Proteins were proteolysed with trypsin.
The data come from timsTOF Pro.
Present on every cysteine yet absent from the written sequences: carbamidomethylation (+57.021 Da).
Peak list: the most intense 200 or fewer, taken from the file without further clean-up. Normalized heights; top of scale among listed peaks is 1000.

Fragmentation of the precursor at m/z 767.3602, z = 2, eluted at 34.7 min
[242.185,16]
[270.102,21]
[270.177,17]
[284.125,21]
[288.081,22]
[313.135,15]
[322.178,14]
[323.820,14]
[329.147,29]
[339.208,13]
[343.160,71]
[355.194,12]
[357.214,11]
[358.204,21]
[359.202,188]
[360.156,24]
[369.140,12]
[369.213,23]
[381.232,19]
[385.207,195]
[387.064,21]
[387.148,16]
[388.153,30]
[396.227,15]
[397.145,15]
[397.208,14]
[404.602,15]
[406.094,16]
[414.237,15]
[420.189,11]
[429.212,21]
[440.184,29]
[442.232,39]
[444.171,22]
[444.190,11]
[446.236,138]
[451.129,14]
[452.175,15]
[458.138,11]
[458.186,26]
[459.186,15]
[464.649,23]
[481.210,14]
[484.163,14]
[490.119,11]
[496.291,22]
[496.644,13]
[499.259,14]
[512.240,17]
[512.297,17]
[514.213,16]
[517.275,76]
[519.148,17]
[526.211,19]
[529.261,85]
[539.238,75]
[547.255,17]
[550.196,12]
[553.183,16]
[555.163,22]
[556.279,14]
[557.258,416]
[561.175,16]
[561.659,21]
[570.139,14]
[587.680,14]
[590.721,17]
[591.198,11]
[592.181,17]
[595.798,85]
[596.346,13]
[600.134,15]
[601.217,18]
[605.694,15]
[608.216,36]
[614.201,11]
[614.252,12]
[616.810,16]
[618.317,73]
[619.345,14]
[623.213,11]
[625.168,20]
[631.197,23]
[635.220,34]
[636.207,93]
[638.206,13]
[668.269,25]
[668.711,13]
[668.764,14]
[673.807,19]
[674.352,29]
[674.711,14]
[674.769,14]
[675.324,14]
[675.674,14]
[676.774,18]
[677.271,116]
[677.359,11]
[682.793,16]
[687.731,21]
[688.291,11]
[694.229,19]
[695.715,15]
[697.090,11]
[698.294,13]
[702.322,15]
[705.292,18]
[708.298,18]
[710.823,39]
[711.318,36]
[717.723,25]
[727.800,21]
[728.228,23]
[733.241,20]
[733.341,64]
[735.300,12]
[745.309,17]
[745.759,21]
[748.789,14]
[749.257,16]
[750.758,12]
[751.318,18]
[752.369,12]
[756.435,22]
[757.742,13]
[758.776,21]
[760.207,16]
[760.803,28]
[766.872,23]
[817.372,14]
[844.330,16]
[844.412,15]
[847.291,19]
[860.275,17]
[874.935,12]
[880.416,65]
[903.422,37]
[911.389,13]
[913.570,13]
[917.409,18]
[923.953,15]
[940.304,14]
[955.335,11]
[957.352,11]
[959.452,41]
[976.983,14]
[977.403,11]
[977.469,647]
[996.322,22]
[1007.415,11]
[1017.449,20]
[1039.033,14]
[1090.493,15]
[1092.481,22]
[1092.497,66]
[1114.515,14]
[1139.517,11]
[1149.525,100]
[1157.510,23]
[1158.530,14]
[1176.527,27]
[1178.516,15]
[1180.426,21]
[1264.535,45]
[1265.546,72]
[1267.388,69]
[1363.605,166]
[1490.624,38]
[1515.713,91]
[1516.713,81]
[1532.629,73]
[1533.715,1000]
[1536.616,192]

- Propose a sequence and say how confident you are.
  LGVDGDPFDTASPSR 0.99

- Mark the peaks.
  a3	242.185
b3	270.177
DGD internal	288.081
GVDG internal	329.147
ASPS internal	343.160
a4	357.214
y3	359.202
DPF internal	360.156
b4	385.207
VDGD internal	387.148
a5	414.237
y4-NH3	429.212
b5	442.232
y4	446.236
y5-H2O	499.259
y5	517.275
a6	529.261
b6-H2O	539.238
b6	557.258
y6	618.317
y13-NH3²⁺	673.807
y14²⁺	710.823
y14²⁺+i	711.318
y7	733.341
y8	880.416
y9-H2O	959.452
y9	977.469
b10	1017.449
y10	1092.497
y11	1149.525
b12-H2O	1157.510
y12	1264.535
y13	1363.605
p	1533.715

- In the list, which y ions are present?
  y3, y4, y5, y6, y7, y8, y9, y10, y11, y12, y13 and y14.

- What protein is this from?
  FtsZ-localized protein C (fzlC, A0A0H3C3S1), residues 87 to 101.

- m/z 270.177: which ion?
  The peak at m/z 270.177 is assigned to b3, which represents the first 3 residues (LGV), charge 1+.

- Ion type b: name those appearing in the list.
  b3, b4, b5, b6 and b10.